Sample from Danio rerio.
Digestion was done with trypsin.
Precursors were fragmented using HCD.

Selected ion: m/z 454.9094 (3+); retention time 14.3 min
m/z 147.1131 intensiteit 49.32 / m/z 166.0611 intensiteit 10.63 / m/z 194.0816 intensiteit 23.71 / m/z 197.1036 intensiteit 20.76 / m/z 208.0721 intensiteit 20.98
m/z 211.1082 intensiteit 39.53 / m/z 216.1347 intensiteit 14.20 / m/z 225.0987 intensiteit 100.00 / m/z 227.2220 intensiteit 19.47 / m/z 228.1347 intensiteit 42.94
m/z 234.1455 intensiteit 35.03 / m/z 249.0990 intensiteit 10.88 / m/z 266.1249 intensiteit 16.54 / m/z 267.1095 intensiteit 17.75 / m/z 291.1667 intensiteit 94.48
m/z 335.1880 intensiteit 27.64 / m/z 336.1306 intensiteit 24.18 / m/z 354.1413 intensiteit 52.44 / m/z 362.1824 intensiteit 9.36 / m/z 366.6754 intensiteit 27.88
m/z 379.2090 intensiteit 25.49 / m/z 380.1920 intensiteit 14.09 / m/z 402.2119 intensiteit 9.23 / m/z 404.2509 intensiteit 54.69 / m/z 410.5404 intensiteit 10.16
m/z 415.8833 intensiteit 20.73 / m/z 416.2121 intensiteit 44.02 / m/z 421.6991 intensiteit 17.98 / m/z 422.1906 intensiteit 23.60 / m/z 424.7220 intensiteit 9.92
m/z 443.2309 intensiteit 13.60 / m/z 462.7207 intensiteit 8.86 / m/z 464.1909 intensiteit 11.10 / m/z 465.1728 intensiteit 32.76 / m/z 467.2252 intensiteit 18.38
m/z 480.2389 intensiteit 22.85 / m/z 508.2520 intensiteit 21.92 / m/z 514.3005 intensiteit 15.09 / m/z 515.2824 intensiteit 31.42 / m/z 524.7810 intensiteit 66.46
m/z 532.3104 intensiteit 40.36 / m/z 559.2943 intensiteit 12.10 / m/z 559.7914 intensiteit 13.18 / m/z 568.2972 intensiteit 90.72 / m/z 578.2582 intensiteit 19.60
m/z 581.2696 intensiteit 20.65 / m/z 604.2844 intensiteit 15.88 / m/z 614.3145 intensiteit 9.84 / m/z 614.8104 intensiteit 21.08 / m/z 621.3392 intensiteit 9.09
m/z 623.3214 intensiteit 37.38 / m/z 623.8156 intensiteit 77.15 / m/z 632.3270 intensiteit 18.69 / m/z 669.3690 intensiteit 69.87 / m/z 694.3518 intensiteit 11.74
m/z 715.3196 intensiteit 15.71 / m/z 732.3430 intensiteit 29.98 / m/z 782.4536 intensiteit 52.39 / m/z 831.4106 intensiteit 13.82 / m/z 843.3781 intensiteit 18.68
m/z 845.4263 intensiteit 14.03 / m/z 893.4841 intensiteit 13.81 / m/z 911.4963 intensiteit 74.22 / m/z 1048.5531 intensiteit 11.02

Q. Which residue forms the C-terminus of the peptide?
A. Residue: lysine (K).

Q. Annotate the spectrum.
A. y1 147.11, y2 234.15, y3 291.17, y4 404.25, y5 532.31, y6 669.37, y6^2+ 335.19, y7 782.45, y8 911.50, y9 1048.55, y9^2+ 524.78, y10^2+ 568.30, y11^2+ 632.33, b2 228.13, b5 581.27, b6 694.35, b7 831.41, b7^2+ 416.21, b8^2+ 480.24, y2-18 216.13, y5-18 514.30, y5-17 515.28, y8-18 893.48, y10-18^2+ 559.29, y11-18^2+ 623.32, y11-17^2+ 623.82, b2-17 211.11, int(SH-28) 197.10, int(SH) 225.10, int(HE-18) 249.10, int(HQ) 266.12, int(HE) 267.11, int(SHE-18) 336.13, int(SHE) 354.14, int(HEI-18) 362.18, int(IHQ) 379.21, int(HEI) 380.19, int(SHEI) 467.23, int(EIHQ) 508.25, y10-18^2+ M+1 559.79

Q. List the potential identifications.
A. VQSHEIHQIGSK [0.99]

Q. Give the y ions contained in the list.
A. y1, y2, y3, y4, y5, y6, y7, y8, y9, y10 and y11.

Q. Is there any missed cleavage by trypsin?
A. Zero.

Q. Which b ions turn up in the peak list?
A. b2, b5, b6, b7 and b8.